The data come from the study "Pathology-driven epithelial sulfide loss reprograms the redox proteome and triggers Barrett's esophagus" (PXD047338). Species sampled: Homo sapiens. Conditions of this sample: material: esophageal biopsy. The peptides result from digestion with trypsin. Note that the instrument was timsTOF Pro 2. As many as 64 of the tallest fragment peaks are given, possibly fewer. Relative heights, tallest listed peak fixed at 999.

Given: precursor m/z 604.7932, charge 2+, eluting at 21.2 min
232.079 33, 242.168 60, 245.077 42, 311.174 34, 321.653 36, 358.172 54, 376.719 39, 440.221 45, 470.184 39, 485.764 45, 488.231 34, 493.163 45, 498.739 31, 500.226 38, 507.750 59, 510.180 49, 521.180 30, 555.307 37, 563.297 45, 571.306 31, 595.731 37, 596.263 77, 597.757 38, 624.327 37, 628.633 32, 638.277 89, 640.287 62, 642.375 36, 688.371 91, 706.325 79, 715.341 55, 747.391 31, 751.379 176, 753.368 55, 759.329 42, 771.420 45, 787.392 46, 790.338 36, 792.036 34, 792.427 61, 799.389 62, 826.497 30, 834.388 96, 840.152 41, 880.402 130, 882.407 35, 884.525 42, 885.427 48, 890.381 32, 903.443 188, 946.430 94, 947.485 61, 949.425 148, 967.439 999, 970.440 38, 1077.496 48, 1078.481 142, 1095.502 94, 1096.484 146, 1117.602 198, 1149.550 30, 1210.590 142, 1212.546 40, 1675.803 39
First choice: LQSELKTM[Oxidation]QD
How sure: 99%
Mods: oxidation on M8
Formula: C49H85N13O20S
Bond coverage: 7 of 9
Protein: Keratin, type II cytoskeletal 4 (KRT4, P19013)
Protein positions: 209-218
Protein's organism: Homo sapiens
Precursor neutral mass: 1207.572 Da
Cleavage: one end was not made by the enzyme
Order not shown by the fragments: T7-M8, Q9-D10
Peak annotations:
232.079 33 ?, 242.168 60 ?, 245.077 42 y2-NH3, 311.174 34 b3-H2O, 321.653 36 ?, 358.172 54 ?, 376.719 39 ?, 440.221 45 b4-H2O, 470.184 39 ?, 485.764 45 ?, 488.231 34 ?, 493.163 45 y4-NH3, 498.739 31 ?, 500.226 38 ?, 507.750 59 ?, 510.180 49 y4, 521.180 30 ?, 555.307 37 ?, 563.297 45 ?, 571.306 31 b5, 595.731 37 ?, 596.263 77 ?, 597.757 38 ?, 624.327 37 ?, 628.633 32 ?, 638.277 89 y5, 640.287 62 ?, 642.375 36 ?, 688.371 91 ?, 706.325 79 ?, 715.341 55 ?, 747.391 31 ?, 751.379 176 y6, 753.368 55 ?, 759.329 42 ?, 771.420 45 ?, 787.392 46 ?, 790.338 36 ?, 792.036 34 ?, 792.427 61 ?, 799.389 62 ?, 826.497 30 ?, 834.388 96 ?, 840.152 41 ?, 880.402 130 y7, 882.407 35 ?, 884.525 42 ?, 885.427 48 ?, 890.381 32 ?, 903.443 188 y8-CH4SO, 946.430 94 ?, 947.485 61 b8, 949.425 148 y8-H2O, 967.439 999 y8, 970.440 38 ?, 1077.496 48 y9-H2O, 1078.481 142 y9-NH3, 1095.502 94 y9, 1096.484 146 ?, 1117.602 198 ?, 1149.550 30 ?, 1210.590 142 ?, 1212.546 40 ?, 1675.803 39 ?